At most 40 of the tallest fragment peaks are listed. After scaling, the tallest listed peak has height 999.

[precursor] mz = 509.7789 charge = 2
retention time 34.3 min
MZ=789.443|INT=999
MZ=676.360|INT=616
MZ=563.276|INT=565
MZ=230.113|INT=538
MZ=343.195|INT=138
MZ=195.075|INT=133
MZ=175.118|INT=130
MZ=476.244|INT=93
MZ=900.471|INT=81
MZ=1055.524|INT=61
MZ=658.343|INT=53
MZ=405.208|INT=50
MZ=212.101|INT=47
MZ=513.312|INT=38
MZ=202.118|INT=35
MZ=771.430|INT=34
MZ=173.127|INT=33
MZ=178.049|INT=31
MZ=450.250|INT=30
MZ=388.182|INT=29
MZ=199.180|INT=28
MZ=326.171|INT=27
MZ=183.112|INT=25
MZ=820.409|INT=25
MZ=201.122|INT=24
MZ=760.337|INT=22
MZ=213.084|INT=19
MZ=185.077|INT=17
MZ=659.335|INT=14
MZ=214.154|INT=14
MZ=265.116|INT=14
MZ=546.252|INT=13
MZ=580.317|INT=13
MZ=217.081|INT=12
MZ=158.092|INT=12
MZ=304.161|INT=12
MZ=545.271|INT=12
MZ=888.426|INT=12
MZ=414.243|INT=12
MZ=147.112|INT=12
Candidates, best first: no peptide assigned
Neutral mass: 1017.543 Da

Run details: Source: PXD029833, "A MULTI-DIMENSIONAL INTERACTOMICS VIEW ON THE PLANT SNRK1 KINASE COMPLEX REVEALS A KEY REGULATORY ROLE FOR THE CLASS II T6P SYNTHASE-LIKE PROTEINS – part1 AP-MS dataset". The sample comes from Arabidopsis thaliana. Digestion: trypsin.